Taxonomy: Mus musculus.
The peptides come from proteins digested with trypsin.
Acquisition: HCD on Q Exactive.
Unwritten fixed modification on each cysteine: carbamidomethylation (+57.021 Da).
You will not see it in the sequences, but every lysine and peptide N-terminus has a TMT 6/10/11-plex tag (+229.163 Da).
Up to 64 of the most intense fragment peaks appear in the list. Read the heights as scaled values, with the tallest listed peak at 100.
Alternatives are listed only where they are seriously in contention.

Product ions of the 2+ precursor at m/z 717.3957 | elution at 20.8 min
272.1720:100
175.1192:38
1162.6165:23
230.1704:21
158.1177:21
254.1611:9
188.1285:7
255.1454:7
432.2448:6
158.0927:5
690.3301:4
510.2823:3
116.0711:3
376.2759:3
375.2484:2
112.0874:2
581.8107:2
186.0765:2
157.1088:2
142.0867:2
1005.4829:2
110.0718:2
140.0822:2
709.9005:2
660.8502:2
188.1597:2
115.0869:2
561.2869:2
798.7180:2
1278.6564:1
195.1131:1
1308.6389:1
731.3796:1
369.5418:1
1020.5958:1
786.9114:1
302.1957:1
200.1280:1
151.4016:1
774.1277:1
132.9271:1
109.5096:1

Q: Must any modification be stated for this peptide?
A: Yes, oxidation on W1.

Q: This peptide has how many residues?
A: Peptide length = 7 residues.

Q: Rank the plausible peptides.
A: W(ox)EEKDPR (confidence 0.90)

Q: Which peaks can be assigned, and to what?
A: 112.0874: imm(R-NH3) | 157.1088: y(1)-H2O | 158.0927: y(1)-NH3 | 175.1192: y(1) | 230.1704: whole tag | 254.1611: y(2)-H2O | 255.1454: y(2)-NH3 | 272.1720: y(2) | 432.2448: b(1) | 561.2869: b(2) | 581.8107: b(5) 2+ | 690.3301: b(3) | 731.3796: int. EEKD | 1162.6165: b(5)

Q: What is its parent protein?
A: NADH dehydrogenase [ubiquinone] 1 alpha subcomplex subunit 8 (Ndufa8, Q9DCJ5), residues 48 to 54.

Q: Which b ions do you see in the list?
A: b1, b2, b3 and b5.

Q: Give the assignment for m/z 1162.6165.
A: m/z 1162.6165 is identified as b(5), representing the first 5 residues (WEEKD), charge 1+.

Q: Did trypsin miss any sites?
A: The sequence shows 1: after K4.